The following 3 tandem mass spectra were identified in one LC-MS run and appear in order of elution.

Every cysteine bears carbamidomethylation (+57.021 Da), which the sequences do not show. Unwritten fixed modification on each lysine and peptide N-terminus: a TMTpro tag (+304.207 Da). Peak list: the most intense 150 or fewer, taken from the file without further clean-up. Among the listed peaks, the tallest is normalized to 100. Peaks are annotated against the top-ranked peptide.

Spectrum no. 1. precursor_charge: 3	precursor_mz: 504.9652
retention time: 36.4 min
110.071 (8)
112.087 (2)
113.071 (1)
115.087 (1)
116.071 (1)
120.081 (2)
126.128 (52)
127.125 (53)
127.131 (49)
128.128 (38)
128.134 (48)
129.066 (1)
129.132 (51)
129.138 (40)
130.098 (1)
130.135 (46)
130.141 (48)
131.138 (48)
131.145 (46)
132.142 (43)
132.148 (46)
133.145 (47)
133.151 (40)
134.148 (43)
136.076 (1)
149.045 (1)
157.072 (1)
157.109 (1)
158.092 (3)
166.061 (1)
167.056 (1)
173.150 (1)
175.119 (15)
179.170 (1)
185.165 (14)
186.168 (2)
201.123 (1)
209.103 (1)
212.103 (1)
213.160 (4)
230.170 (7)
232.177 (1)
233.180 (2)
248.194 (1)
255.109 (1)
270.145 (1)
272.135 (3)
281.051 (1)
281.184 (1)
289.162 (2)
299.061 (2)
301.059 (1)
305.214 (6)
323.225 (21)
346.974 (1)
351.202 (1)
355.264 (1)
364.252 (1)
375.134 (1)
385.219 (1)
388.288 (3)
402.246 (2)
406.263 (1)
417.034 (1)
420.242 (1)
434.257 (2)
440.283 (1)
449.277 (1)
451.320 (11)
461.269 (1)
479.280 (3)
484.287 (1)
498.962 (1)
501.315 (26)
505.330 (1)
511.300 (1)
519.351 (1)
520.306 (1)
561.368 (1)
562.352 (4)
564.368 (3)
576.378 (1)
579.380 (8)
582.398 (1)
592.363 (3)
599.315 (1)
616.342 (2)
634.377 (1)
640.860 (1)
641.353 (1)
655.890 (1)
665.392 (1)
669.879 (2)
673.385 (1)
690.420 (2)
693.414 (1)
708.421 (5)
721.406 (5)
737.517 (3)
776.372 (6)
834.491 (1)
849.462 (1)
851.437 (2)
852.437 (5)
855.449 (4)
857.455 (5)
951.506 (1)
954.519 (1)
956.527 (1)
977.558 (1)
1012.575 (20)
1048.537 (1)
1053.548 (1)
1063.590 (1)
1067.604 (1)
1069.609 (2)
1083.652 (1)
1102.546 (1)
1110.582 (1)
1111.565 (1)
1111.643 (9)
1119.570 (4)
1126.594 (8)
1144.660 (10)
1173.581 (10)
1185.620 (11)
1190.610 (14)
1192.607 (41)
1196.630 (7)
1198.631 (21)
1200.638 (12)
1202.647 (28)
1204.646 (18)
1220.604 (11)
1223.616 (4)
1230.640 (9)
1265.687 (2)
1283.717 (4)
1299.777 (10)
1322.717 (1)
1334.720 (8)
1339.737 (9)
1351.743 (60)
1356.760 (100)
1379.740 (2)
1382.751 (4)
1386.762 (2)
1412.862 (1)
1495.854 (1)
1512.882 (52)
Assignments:
| m/z | ion |
|---|---|
| 175.119 | y(1) +R |
| 289.162 | y(2) +N |
| 402.246 | y(3) +L |
| 501.315 | y(4) +V |
| 616.342 | y(5) +D |
| 776.372 | y(6) +C |
| 737.517 | b(1) +K |
| 449.277 | b(2)++ +C |
| 1012.575 | b(3) +D |
| 1111.643 | b(4) +V |
| 157.109 | y(1)-H2O |
| 158.092 | y(1)-NH3 |
| 272.135 | y(2)-NH3 |
| 385.219 | y(3)-NH3 |
| 484.287 | y(4)-NH3 |
| 599.315 | y(5)-NH3 |
| 1083.652 | a(4) |
| 498.962 | prec-H2O+++ |
| 1512.882 | prec |
| 112.087 | immonium R-NH3 |
| 305.214 | intact tag |
| 126.128 | tag reporter |
| 127.125 | tag reporter |
| 127.131 | tag reporter |
| 128.128 | tag reporter |
| 128.134 | tag reporter |
| 129.132 | tag reporter |
| 129.138 | tag reporter |
| 130.135 | tag reporter |
| 130.141 | tag reporter |
| 131.138 | tag reporter |
| 131.145 | tag reporter |
| 132.142 | tag reporter |
| 132.148 | tag reporter |
| 133.145 | tag reporter |
| 133.151 | tag reporter |
| 134.148 | tag reporter |
Top hit: KCDVLNR - probable

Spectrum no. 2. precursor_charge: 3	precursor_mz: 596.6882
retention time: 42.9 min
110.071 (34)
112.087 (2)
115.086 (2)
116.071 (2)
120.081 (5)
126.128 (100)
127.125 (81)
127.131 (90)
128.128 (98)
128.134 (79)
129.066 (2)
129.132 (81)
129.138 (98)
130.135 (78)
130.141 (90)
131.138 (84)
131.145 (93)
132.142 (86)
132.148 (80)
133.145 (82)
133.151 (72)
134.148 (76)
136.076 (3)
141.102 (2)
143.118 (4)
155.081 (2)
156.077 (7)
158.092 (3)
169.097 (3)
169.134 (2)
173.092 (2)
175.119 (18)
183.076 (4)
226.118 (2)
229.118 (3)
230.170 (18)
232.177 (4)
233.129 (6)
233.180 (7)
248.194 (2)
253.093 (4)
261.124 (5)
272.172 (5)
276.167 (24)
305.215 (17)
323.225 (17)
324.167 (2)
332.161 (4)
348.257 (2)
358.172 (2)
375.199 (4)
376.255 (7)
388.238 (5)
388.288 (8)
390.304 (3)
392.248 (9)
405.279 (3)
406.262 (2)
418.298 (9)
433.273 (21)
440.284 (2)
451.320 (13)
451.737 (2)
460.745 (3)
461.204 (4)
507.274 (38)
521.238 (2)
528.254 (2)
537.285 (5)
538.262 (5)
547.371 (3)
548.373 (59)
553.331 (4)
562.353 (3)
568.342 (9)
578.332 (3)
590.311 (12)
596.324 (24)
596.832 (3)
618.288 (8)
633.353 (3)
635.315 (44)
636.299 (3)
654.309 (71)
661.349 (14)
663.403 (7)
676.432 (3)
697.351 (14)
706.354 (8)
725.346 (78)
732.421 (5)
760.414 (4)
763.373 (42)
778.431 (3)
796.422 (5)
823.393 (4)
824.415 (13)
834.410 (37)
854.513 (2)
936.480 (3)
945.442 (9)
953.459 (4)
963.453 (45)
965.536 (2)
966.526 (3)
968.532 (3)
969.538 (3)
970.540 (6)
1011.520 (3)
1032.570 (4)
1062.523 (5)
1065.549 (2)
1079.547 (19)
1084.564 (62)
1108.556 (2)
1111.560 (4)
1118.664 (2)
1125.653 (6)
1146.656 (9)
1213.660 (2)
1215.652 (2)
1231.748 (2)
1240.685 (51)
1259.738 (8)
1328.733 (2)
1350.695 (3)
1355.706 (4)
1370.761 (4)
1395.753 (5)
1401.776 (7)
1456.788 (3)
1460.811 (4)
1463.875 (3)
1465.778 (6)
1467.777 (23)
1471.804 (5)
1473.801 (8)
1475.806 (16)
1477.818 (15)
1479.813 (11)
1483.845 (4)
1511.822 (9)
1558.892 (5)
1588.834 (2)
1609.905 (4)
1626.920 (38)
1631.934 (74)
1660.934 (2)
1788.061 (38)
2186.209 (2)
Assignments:
| m/z | ion |
|---|---|
| 451.320 | y(1) +K |
| 548.373 | y(2) +P |
| 663.403 | y(3) +D |
| 778.431 | y(4) +D |
| 1370.761 | y(6) +CK |
| 418.298 | b(1) +L |
| 578.332 | b(2) +C |
| 1125.653 | b(4) +KD |
| 1240.685 | b(5) +D |
| 760.414 | y(4)-H2O |
| 390.304 | a(1) |
| 1788.061 | prec |
| 305.215 | intact tag |
| 126.128 | tag reporter |
| 127.125 | tag reporter |
| 127.131 | tag reporter |
| 128.128 | tag reporter |
| 128.134 | tag reporter |
| 129.132 | tag reporter |
| 129.138 | tag reporter |
| 130.135 | tag reporter |
| 130.141 | tag reporter |
| 131.138 | tag reporter |
| 131.145 | tag reporter |
| 132.142 | tag reporter |
| 132.148 | tag reporter |
| 133.145 | tag reporter |
| 133.151 | tag reporter |
| 134.148 | tag reporter |
Top hit: LCKDDPK - probable

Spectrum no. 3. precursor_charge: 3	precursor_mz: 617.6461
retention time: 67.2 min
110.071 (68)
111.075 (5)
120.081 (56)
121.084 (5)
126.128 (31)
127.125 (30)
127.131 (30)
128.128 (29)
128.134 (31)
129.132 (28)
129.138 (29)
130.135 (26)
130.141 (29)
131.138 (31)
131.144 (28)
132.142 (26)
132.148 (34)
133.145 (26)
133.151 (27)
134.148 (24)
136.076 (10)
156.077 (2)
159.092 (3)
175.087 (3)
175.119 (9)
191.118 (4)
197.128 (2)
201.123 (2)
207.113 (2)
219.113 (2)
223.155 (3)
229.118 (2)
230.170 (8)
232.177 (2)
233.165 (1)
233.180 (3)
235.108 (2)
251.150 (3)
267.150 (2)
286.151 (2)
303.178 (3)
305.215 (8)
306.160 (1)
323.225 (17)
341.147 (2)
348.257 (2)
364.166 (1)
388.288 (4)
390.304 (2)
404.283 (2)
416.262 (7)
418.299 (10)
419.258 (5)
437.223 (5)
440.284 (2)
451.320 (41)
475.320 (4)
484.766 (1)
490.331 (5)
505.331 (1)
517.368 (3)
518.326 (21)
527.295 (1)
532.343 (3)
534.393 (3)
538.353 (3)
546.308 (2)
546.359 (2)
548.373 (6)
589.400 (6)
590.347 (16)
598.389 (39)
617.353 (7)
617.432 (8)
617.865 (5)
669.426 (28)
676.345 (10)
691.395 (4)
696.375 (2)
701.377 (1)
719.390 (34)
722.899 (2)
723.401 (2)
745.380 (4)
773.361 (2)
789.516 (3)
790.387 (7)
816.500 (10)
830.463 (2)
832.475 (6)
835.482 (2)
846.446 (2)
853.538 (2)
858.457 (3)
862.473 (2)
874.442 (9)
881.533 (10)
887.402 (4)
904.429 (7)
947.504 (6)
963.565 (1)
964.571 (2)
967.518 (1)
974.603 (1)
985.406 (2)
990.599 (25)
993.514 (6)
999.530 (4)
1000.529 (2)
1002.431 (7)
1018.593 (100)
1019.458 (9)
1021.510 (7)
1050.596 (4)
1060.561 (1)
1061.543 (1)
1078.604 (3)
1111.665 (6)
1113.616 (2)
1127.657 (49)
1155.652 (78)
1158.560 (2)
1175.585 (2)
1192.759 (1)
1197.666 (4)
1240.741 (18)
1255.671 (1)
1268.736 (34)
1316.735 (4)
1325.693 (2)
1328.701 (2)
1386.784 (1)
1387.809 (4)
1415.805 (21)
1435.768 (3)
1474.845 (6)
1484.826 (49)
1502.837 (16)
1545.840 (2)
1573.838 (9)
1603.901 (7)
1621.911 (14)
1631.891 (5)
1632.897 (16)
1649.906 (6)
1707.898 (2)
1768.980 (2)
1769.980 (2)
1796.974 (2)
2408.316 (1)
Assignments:
| m/z | ion |
|---|---|
| 175.119 | y(1) +R |
| 303.178 | y(2) +Q |
| 416.262 | y(3) +L |
| 676.345 | y(5) +ME |
| 790.387 | y(6) +N |
| 904.429 | y(7) +N |
| 1019.458 | y(8) +D |
| 418.299 | b(1) +I |
| 475.320 | b(2) +G |
| 590.347 | b(3) +D |
| 719.390 | b(4) +E |
| 832.475 | b(5) +L |
| 947.504 | b(6) +D |
| 1061.543 | b(7) +N |
| 1175.585 | b(8) +N |
| 286.151 | y(2)-NH3 |
| 527.295 | y(4)-H2O |
| 773.361 | y(6)-NH3 |
| 887.402 | y(7)-NH3 |
| 1002.431 | y(8)-NH3 |
| 701.377 | b(4)-H2O |
| 1158.560 | b(8)-NH3 |
| 390.304 | a(1) |
| 691.395 | a(4) |
| 305.215 | intact tag |
| 126.128 | tag reporter |
| 127.125 | tag reporter |
| 127.131 | tag reporter |
| 128.128 | tag reporter |
| 128.134 | tag reporter |
| 129.132 | tag reporter |
| 129.138 | tag reporter |
| 130.135 | tag reporter |
| 130.141 | tag reporter |
| 131.138 | tag reporter |
| 131.144 | tag reporter |
| 132.142 | tag reporter |
| 132.148 | tag reporter |
| 133.145 | tag reporter |
| 133.151 | tag reporter |
| 134.148 | tag reporter |
Top hit: IGDELDNNMELQR - probable

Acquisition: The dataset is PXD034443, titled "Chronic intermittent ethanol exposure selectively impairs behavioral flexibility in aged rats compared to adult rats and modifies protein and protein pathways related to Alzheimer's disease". Species of origin: Rattus norvegicus. Conditions of this sample: material: hippocampus; time: young adult (8 weeks old at start); tmt mix: ethanol gavage and water gavage rats; fraction: 10. Digestion was done with trypsin. Spectrometer: Q Exactive HF.